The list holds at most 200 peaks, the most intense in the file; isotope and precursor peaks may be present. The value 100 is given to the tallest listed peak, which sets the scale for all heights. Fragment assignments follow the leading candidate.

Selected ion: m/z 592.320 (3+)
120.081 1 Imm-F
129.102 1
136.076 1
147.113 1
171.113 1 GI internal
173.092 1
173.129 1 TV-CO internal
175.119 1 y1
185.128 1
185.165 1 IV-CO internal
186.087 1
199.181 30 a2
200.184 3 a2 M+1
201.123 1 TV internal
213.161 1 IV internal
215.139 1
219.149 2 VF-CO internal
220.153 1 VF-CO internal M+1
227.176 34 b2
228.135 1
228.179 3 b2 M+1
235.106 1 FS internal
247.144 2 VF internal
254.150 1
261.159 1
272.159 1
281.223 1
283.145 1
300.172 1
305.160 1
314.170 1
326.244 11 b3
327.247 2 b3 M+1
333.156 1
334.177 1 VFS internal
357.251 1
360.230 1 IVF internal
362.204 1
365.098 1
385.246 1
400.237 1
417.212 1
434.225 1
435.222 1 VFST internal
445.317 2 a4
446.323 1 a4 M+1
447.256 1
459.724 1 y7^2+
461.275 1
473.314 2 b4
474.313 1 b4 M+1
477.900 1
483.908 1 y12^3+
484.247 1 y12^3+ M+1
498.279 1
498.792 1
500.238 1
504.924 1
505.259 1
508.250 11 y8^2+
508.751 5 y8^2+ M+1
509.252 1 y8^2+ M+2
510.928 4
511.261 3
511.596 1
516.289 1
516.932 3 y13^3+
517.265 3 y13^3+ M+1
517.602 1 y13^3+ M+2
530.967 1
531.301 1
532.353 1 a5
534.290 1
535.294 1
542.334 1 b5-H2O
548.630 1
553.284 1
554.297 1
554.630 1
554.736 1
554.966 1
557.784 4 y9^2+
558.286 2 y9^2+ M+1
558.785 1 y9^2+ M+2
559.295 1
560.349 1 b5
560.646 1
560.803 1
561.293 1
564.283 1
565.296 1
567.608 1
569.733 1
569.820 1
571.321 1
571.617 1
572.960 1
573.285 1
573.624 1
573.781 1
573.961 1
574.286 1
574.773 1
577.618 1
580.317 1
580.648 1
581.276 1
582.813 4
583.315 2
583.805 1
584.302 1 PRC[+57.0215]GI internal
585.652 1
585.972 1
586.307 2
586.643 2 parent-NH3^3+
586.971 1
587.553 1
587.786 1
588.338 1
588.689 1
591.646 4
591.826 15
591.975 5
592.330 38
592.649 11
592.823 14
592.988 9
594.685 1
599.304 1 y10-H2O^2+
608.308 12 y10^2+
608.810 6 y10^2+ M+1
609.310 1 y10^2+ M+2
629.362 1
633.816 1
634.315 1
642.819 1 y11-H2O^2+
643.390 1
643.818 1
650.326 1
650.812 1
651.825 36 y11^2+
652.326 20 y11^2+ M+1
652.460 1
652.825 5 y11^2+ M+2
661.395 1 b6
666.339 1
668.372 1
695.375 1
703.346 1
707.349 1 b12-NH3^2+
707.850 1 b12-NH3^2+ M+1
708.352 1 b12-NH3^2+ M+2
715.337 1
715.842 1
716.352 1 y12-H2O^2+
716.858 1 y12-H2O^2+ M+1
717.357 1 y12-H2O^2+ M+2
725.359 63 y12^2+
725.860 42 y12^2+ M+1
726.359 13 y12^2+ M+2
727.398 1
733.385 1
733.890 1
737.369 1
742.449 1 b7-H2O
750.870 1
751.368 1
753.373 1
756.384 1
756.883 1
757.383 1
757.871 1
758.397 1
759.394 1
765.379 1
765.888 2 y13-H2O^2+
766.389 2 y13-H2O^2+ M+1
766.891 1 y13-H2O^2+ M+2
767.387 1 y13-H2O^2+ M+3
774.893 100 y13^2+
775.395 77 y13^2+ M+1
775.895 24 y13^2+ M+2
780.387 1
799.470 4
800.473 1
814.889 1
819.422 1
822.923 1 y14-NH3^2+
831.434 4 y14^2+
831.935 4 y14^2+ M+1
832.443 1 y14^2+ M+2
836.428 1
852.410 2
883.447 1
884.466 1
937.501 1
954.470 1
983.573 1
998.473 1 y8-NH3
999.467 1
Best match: IIVFSTVPC[+57.0215]PRC[+57.0215]GIR (very strong, 99%)
Mods: carbamidomethylation on C9 and carbamidomethylation on C12; Molecular formula: C78H131N23O20S2; Theoretical neutral mass: 1773.9382 Da; Observed mass: 1773.938 Da; Order not fixed by the main ion series: C9-I14

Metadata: Method used for fragmentation: HCD. These are synthetic peptides, not a digest.